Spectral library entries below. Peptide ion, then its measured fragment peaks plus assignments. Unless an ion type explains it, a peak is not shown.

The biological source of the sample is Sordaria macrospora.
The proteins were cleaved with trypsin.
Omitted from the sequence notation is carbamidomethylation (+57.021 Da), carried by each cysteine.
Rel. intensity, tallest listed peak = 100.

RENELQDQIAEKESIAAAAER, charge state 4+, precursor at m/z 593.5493
175.119 20 y1
185.127 3 IA internal
201.086 5 AE internal
214.119 4 AAA internal
226.081 4 EN-H2O internal
240.134 10 EK-H2O internal
242.149 3 LQ internal
244.092 21 EN internal
258.144 7 EK internal
269.125 3 b2-NH3
286.149 4 b2
287.133 3 y2-NH3
304.161 8 y2
311.172 3 AEK-H2O internal
329.181 5 AEK internal
345.176 3 KES internal
357.177 6 NEL internal
358.173 4 y3-NH3
372.150 3 QDQ internal
375.198 34 y3
400.192 10 b3
429.210 3 y4-NH3
446.234 69 y4
458.225 5 AEKE internal
501.240 9 a4
507.234 2 b8++
517.272 86 y5
529.235 89 b4
588.308 100 y6
614.323 8 y12-H2O++
624.312 4 b5-H2O
642.319 74 b5
701.394 14 y7
770.378 49 b6
788.424 36 y8
868.377 2 b7-NH3
885.403 49 b7
899.452 4 y9-H2O
917.464 38 y9
1013.463 50 b8
1045.563 24 y10
1098.547 8 a9
1109.519 3 b9-NH3
1126.549 32 b9
1174.599 6 y11
1197.583 21 b10
1245.646 38 y12
1309.595 2 b11-NH3
1326.624 36 b11
1358.724 19 y13
1454.718 2 b12
1469.753 16 y14-NH3
1565.747 16 b13-H2O
1583.763 20 b13
1601.809 18 y15
1652.783 43 b14-H2O
1670.791 44 b14
1712.832 4 y16-NH3
1729.869 4 y16
1765.862 9 b15-H2O
Conf.: very high

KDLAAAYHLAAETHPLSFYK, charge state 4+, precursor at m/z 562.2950
157.134 3 LA-CO internal
183.149 8 PL-CO internal
185.129 6 LA internal
201.123 21 LS internal
207.115 3 AY-CO internal
211.120 2 TH-CO internal
211.145 6 PL internal
214.119 2 AAA internal
223.155 5 HL-CO internal
226.119 6 b2-H2O
227.102 6 b2-NH3
229.118 14 DL internal
235.109 2 AY internal
239.113 6 TH internal
244.130 7 b2
251.151 7 HL internal
256.167 3 LAA internal
280.167 4 PLS-H2O internal
298.176 7 PLS internal
300.155 7 DLA internal
310.176 12 y2
357.213 2 b3
371.196 4 DLAA internal
414.215 3 YHL internal
445.243 7 PLSF internal
457.245 6 y3
499.293 3 b5
544.276 21 y4
553.304 5 b6-NH3
570.323 7 b6
608.310 4 PLSFY internal
623.318 6 y11-H2O++
657.360 11 y5
705.395 5 a7
716.364 4 b7-NH3
733.386 27 b7
736.396 4 y6-H2O
754.414 100 y6
830.419 14 y14-NH3++
853.428 9 b8-NH3
870.454 21 b8
873.461 5 y7-H2O
891.483 9 y7
936.463 2 y17-H2O++
983.545 5 b9
992.516 12 y8
1054.578 6 b10
1121.571 4 y9
1125.600 4 b11
1192.605 15 y10
1237.638 2 b12-NH3
1254.641 3 b12
1263.640 26 y11
1337.710 8 b13-H2O
1355.708 5 b13
1376.732 14 y12
1513.793 8 y13
Conf.: very high